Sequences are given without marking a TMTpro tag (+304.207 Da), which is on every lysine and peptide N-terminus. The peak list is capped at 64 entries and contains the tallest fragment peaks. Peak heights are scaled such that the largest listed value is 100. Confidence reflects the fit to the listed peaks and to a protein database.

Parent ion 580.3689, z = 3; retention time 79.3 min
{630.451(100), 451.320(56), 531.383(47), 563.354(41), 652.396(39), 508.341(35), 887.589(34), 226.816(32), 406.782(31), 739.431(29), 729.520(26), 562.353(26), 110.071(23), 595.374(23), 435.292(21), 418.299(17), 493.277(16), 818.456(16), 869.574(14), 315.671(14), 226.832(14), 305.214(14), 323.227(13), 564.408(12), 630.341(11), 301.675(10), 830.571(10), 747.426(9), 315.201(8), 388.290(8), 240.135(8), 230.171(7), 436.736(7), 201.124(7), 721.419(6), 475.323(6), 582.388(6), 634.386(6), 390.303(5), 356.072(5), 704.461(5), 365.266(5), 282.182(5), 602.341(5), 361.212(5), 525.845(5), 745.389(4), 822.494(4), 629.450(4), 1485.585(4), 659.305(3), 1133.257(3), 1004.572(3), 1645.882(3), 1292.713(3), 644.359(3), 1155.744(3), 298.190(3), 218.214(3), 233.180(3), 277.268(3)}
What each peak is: 451.320: y1; 508.341: y2; 595.374: y3; 298.190: y3++; 652.396: y4; 739.431: y5; 418.299: b1; 531.383: b2; 630.451: b3; 729.520: b4; 830.571: b5; 887.589: b6; 634.386: y4-H2O; 721.419: y5-H2O; 361.212: y5-H2O++; 869.574: b6-H2O; 390.303: a1; 201.124: internal VT; 305.214: intact tag
Candidate: LIVVTGLSGSGK
Confidence: 99%
Lower-ranked matches: none close
PTMs: only the fixed ones
Order not fixed by the main ion series: none

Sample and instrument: Cleavage enzyme: trypsin. Acquisition was done on Orbitrap Fusion Lumos.